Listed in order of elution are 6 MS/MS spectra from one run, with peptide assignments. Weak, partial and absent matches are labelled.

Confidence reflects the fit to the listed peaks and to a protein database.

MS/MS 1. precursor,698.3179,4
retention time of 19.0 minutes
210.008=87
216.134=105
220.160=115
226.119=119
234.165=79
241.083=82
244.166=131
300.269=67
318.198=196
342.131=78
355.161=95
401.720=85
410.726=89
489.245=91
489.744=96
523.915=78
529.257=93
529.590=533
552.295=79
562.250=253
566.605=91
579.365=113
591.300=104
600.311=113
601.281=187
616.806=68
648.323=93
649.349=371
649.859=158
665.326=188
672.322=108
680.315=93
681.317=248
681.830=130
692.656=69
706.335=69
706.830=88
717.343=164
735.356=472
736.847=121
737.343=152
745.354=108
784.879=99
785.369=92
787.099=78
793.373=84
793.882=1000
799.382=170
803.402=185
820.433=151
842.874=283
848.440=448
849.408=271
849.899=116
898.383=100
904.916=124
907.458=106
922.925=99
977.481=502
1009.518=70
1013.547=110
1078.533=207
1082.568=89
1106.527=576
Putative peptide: AR(+6)PMEGSLEEPQETSHSGS(ph)DK(+4)EHR(+6)
Confidence: about even, 60%
Other candidates: AR(+6)PMEGSLEEPQETSHS(ph)GSDK(+4)EHR(+6) [less likely, 15%]; AR(+6)PMEGSLEEPQETS(ph)HSGSDK(+4)EHR(+6) [less likely, 10%]; AR(+6)PMEGSLEEPQET(ph)SHSGSDK(+4)EHR(+6) [less likely, 5%]
Interpreted peaks for the first candidate:
| m/z | ion |
|---|---|
| 793.882 | y14-H3PO4++ |
| 1106.527 | b10 |
| 977.481 | b9 |
| 735.356 | b7 |
| 848.440 | b8 |
| 842.874 | y14++ |
| 562.250 | y14+++ |
| 1078.533 | a10 |
| 318.198 | y2 |
| 717.343 | b7-H2O |
| 820.433 | y7-H3PO4 |
| 226.119 | PQ internal |
| 579.365 | y4 |
| 745.354 | y13-H3PO4++ |
| 907.458 | y8-H3PO4 |
| 591.300 | b5 |
| 898.383 | y15-H2O++ |
| 922.925 | y16-H3PO4++ |
| 489.744 | b9++ isotope |
| 355.161 | EPQ internal |
| 648.323 | b6 |
| 489.245 | b9++ |
| 234.165 | b2 |
| 616.806 | y11-H3PO4++ |

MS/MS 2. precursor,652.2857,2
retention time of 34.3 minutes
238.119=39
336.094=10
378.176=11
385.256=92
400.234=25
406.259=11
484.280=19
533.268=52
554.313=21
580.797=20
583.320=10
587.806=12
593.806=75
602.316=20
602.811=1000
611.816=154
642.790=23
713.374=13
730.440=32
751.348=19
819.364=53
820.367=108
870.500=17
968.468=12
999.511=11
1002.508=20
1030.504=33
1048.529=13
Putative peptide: S(ph)APAS(ph)PVQSPAK(+4)
Confidence: highly likely, 90%
Other candidates: none
Modified residues: phosphorylation on S1, phosphorylation on S5 and a SILAC label on K12; Error: +0.6 ppm; Explained intensity: 11%; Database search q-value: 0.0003; Residues the ladder does not order: S1-A2, A4-S5, P6-Q8, S9-K12
Interpreted peaks:
| m/z | ion |
|---|---|
| 533.268 | y10++ |
| 238.119 | b3-H3PO4 |
| 730.440 | y7 |
| 400.234 | y8-H3PO4++ |
| 484.280 | y10-H3PO4++ |
| 870.500 | y9-H3PO4 |
| 968.468 | y9 |
| 406.259 | y4 |
| 336.094 | b3 |

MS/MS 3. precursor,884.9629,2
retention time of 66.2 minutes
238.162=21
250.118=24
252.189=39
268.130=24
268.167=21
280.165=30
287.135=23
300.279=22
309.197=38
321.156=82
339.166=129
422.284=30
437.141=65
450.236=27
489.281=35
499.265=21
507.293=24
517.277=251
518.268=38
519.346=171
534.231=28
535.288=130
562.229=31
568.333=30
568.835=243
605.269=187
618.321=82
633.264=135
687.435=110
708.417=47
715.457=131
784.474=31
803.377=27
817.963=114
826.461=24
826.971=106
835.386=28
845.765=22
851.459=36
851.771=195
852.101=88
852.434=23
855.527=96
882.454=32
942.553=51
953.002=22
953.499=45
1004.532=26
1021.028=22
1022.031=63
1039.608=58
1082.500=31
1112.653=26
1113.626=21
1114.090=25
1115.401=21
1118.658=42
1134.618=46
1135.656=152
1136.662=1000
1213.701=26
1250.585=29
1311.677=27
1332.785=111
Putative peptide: APST(ph)PVPPSPAPAPGLTK(+4)
Confidence: highly likely, 90%
Other candidates: APS(ph)TPVPPSPAPAPGLTK(+4) [less likely, 5%]
Modified residues: phosphorylation on T4 and a SILAC label on K18; Error: +0.1 ppm; Explained intensity: 56%; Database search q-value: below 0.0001; Residues the ladder does not order: A1-T4, P5-V6, P10-A11, P12-A13, P14-L16, T17-K18
Interpreted peaks for the first candidate:
| m/z | ion |
|---|---|
| 1136.662 | y12 |
| 568.835 | y12++ |
| 605.269 | a6 |
| 519.346 | y5 |
| 633.264 | b6 |
| 535.288 | b6-H3PO4 |
| 339.166 | b4-H3PO4 |
| 1332.785 | y14 |
| 687.435 | y7 |
| 855.527 | y9 |
| 437.141 | b4 |
| 1039.608 | y11 |
| 942.553 | y10 |
| 708.417 | y15-H3PO4++ |
| 1118.658 | y12-H2O |
| 252.189 | y2 |
| 1082.500 | b11 |
| 562.229 | PST(ph)PV internal |
| 1250.585 | b13 |
| 450.236 | PPSPA internal |
| 268.167 | PGL internal |

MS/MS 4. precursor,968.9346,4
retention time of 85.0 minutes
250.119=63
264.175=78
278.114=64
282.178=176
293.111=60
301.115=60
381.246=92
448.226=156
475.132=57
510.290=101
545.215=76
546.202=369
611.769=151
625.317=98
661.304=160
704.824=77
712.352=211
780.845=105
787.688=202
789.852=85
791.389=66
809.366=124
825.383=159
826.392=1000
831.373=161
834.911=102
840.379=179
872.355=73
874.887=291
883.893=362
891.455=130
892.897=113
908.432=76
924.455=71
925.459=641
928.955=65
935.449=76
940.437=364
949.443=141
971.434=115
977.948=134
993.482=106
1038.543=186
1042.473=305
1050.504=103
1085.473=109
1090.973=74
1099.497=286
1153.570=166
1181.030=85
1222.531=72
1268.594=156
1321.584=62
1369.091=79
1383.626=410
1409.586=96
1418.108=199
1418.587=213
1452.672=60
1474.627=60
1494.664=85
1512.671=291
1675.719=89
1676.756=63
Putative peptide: R(+6)TS(ph)DPSAAVNHVSSTTSLGENYEDDDLVNSDEVMK(+4)
Confidence: highly likely, 90%
Other candidates: R(+6)T(ph)SDPSAAVNHVSSTTSLGENYEDDDLVNSDEVMK(+4) [less likely, 5%]
Modified residues: a heavy SILAC label on R1, phosphorylation on S3 and a SILAC label on K35; Error: +3.0 ppm; Explained intensity: 82%; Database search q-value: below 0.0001; Residues the ladder does not order: R1-T2, S3-D4, P5-A8, S14-S17, M34-K35
Interpreted peaks for the first candidate:
| m/z | ion |
|---|---|
| 826.392 | y7 |
| 925.459 | y8 |
| 1383.626 | y12 |
| 546.202 | b4 |
| 940.437 | b18-H2O++ |
| 883.893 | b17-H2O++ |
| 1042.473 | b20++ |
| 1512.671 | y13 |
| 1099.497 | b21++ |
| 712.352 | y6 |
| 787.688 | b22+++ |
| 1038.543 | y9 |
| 840.379 | b16-H2O++ |
| 282.178 | y2 |
| 1153.570 | y10 |
| 661.304 | b12++ |
| 448.226 | b4-H3PO4 |
| 1268.594 | y11 |
| 611.769 | b11++ |
| 949.443 | b18++ |
| 977.948 | b19++ |
| 809.366 | y7-NH3 |
| 971.434 | b9 |
| 892.897 | b17++ |
| 1085.473 | b10 |
| 993.482 | b20-H3PO4++ |
| 1050.504 | b21-H3PO4++ |
| 510.290 | y4 |
| 625.317 | y5 |
| 1409.586 | b26-NH3++ |
| 381.246 | y3 |
| 1675.719 | y14 |
| 1494.664 | y13-H2O |
| 789.852 | b15-H2O++ |
| 1181.030 | b22++ |
| 1369.091 | b26-H3PO4++ |
| 264.175 | b2 |
| 704.824 | b13++ |
| 908.432 | y8-NH3 |
| 1090.973 | b21-NH3++ |
| 872.355 | b8 |
| 1222.531 | b11 |
| 928.955 | b19-H3PO4++ |
| 278.114 | NY internal |
| 250.119 | NY-CO internal |
| 1474.627 | b27++ |
| 301.115 | GEN internal |
| 293.111 | YE internal |
| 475.132 | EDDD internal |

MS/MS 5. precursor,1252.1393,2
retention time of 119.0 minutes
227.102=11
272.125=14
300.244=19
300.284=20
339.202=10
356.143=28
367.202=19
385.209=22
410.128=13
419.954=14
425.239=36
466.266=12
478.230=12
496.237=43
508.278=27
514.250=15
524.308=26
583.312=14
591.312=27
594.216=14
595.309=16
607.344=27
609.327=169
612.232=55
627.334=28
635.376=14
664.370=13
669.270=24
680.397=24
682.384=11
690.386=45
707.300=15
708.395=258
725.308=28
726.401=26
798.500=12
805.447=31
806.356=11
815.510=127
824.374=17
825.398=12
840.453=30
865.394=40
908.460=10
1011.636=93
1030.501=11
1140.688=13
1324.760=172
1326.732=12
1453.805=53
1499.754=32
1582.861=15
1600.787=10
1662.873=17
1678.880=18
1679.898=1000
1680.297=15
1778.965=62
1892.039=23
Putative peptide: TTS(ph)LELVPEEPSEPVPPLIVDR(+6)
Confidence: about even, 55%
Other candidates: TT(ph)SLELVPEEPSEPVPPLIVDR(+6) [less likely, 20%]; T(ph)TSLELVPEEPSEPVPPLIVDR(+6) [less likely, 20%]
Interpreted peaks for the first candidate:
| m/z | ion |
|---|---|
| 1679.898 | y15 |
| 1324.760 | y12 |
| 815.510 | y7 |
| 1011.636 | y9 |
| 1778.965 | y16 |
| 612.232 | b5 |
| 1453.805 | y13 |
| 840.453 | y15++ |
| 725.308 | b6 |
| 627.334 | b6-H3PO4 |
| 356.143 | PEE internal |
| 726.401 | b7-H3PO4 |
| 669.270 | PEEPSE internal |
| 1892.039 | y17 |
| 385.209 | b4-H3PO4 |
| 824.374 | b7 |
| 1662.873 | y15-NH3 |
| 514.250 | b5-H3PO4 |
| 707.300 | b6-H2O |
| 1582.861 | y14 |
| 635.376 | PPLIVD internal |
| 594.216 | b5-H2O |
| 272.125 | b3-H3PO4 |
| 1140.688 | y10 |
| 227.102 | PE internal |
| 806.356 | b7-H2O |

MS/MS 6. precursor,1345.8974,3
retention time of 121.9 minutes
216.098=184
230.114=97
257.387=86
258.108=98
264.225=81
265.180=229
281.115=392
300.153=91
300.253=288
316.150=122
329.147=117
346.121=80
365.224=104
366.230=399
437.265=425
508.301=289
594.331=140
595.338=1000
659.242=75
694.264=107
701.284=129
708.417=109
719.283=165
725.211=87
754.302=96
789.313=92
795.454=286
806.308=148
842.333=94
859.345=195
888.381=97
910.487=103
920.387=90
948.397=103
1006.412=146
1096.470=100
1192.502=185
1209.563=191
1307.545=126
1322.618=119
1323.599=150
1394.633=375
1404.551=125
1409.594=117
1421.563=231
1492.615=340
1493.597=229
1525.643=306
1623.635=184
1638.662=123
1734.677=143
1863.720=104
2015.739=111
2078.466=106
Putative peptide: SQSEESASAFSADDLMSIDLAEQMANDS(ph)DDSISAATNK(+4)
Confidence: highly likely, 90%
Other candidates: none
Modified residues: phosphorylation on S28 and a SILAC label on K38; Error: -0.1 ppm; Explained intensity: 72%; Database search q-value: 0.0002; Residues the ladder does not order: S1-Q2, S3-A7, A9-L15, M16-Q23, S28-D29, N37-K38
Interpreted peaks:
| m/z | ion |
|---|---|
| 595.338 | y6 |
| 437.265 | y4 |
| 366.230 | y3 |
| 1394.633 | y14-H3PO4 |
| 1492.615 | y14 |
| 1525.643 | b15 |
| 508.301 | y5 |
| 795.454 | y8 |
| 1421.563 | y13 |
| 265.180 | y2 |
| 859.345 | b9-H2O |
| 1209.563 | y12-H3PO4 |
| 1192.502 | y11 |
| 216.098 | b2 |
| 1623.635 | y15 |
| 719.283 | b7 |
| 1323.599 | y13-H3PO4 |
| 806.308 | b8 |
| 1006.412 | b10-H2O |
| 1734.677 | y16-NH3 |
| 701.284 | b7-H2O |
| 1307.545 | y12 |
| 1404.551 | y13-NH3 |
| 1638.662 | b16-H2O |
| 316.150 | SID internal |
| 329.147 | AEQ internal |
| 708.417 | y7 |
| 1863.720 | y17-NH3 |
| 910.487 | y9 |
| 258.108 | EQ internal |
| 230.114 | ASA internal |
| 300.153 | DLA internal |
| 346.121 | SEE internal |

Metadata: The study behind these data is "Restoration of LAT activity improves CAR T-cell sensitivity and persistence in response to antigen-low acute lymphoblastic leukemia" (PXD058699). Organism(s): Homo sapiens. The sample: strain: Jurkat (CD22BBz CAR clone) co-incubated with NALM6; material: cells; time: 15 min co-incubation; extract: phosphopeptides (TiO2 and Fe-NTA enrichment); fraction: high pH fraction 5. The proteins were cleaved with trypsin. Instrument = Q Exactive HF-X; fragmentation = HCD.